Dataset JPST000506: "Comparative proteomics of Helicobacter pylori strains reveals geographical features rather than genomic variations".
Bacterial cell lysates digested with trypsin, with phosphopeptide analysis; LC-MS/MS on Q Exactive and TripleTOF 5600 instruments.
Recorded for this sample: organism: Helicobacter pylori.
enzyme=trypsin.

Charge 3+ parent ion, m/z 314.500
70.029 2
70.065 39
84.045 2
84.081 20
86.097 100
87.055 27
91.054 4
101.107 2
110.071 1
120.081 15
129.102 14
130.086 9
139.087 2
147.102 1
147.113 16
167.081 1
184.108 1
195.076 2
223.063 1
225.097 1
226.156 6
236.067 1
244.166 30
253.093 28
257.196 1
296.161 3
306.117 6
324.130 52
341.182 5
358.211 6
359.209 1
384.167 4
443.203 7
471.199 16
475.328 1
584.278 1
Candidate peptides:
* DHAFLNPK 99%
Mods: none | Cleavages seen: 6 of 7 | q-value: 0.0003
Peak labels: 70.065 is P immonium, 84.081 is K-NH3 immonium, 86.097 is L/I immonium, 87.055 is N immonium, 101.107 is K immonium, 110.071 is H immonium, 120.081 is F immonium, 129.102 is y1-H2O, 130.086 is y1-NH3, 147.113 is y1, 225.097 is a2, 226.156 is y2-H2O, 244.166 is y2, 253.093 is b2, 306.117 is b3-H2O, 324.130 is b3, 341.182 is y3-NH3, 358.211 is y3, 443.203 is a4, 471.199 is b4, 584.278 is b5